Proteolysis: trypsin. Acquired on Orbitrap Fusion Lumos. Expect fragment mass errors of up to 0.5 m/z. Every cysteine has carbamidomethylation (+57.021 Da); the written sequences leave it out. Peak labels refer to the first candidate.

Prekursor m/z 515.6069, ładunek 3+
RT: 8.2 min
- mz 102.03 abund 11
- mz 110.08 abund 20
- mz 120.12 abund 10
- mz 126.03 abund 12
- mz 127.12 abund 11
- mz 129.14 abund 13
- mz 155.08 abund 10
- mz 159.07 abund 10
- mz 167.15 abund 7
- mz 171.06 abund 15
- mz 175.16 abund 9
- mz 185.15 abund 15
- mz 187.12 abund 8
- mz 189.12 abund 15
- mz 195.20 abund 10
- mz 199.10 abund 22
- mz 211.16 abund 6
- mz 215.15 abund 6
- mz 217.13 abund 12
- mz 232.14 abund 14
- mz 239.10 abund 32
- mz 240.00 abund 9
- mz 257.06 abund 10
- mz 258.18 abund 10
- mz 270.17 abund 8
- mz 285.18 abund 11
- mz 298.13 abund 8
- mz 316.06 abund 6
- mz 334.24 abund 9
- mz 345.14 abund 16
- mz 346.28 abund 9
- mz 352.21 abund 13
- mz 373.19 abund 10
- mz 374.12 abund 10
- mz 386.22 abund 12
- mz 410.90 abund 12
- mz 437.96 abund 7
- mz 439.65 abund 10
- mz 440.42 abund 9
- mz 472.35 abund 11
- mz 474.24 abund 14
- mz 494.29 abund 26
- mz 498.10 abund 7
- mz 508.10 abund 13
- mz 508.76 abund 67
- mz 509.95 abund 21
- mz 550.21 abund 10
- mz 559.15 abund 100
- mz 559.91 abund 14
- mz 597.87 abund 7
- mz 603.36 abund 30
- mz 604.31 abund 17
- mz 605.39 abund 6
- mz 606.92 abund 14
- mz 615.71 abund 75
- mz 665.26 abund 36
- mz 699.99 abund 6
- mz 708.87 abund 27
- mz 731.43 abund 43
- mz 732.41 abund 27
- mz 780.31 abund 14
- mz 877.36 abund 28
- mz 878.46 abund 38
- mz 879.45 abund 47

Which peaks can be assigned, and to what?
[(559.15, "y9++"), (615.71, "y10++"), (508.76, "y8++"), (731.43, "y6"), (878.46, "y7"), (665.26, "y11++"), (603.36, "y5"), (708.87, "y12++"), (732.41, "y6 isotope"), (199.10, "b2-H2O"), (110.08, "imm H"), (345.14, "y3"), (189.12, "a2"), (232.14, "y2"), (474.24, "y4"), (217.13, "b2"), (410.90, "y10+++"), (102.03, "a1"), (373.19, "y9+++"), (439.65, "y7++"), (120.12, "imm F"), (175.16, "y1"), (334.24, "b6++"), (298.13, "b3-H2O"), (316.06, "b3")]

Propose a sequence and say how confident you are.
- ESVITHFKEEIGR (99%)

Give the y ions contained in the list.
y1, y2, y3, y4, y5, y6, y7, y8, y9, y10, y11 and y12.